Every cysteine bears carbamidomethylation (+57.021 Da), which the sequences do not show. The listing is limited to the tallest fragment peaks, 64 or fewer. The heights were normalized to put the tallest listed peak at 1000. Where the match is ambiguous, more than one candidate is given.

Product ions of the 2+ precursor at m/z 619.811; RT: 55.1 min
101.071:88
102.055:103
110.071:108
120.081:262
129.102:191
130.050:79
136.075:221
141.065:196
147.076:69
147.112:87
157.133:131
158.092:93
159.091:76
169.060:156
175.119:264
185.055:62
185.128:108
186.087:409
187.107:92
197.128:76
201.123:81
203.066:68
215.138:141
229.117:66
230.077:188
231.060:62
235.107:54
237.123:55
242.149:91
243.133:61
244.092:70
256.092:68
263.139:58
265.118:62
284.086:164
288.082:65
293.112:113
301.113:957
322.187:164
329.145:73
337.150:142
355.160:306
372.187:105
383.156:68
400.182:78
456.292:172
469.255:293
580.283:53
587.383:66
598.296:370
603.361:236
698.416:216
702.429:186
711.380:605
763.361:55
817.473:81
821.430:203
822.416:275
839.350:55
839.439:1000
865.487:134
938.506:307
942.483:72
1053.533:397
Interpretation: ANDVQLEFFR
P(correct): 0.99
Modified residues: none
Elemental formula: C56H83N15O17
Monoisotopic mass: 1237.6091 Da
Intensity explained: 63%
Backbone bonds with an ion: 8 of 9
Source protein: Dolichyl-diphosphooligosaccharide--protein glycosyltransferase 48 kDa subunit (LOC116293889, A0A6P8HLG9)
Stretches of unproven order: A1-N2
Fragment assignments: {"y6": 839.44, "b3": 301.11, "y5": 711.38, "b2": 186.09, "y8": 1053.53, "y4": 598.30, "y7": 938.51, "y3": 469.26, "y6-NH3": 822.42, "y1": 175.12, "Imm-F": 120.08, "y6-H2O": 821.43, "int(ND)": 230.08, "y2": 322.19, "b3-NH3": 284.09, "b2-NH3": 169.06, "int(LE-CO)": 215.14, "a4": 372.19, "Imm-E": 102.06, "a2": 158.09, "int(QL)": 242.15, "Imm-Q": 101.07, "b4": 400.18, "int(NDV)": 329.15, "b4-NH3": 383.16, "int(LE)": 243.13, "y4-H2O": 580.28}

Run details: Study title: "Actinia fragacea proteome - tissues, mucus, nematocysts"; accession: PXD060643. The sample was sourced from Actinia fragacea. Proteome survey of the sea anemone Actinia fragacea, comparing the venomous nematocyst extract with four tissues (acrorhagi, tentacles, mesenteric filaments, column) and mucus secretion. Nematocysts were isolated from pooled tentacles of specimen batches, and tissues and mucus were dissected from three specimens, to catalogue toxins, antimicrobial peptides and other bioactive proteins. Recorded for this sample: extract: SDT buffer protein extract, trypsin digest. Protease for the digest: trypsin. The peptides were measured on Q Exactive HF.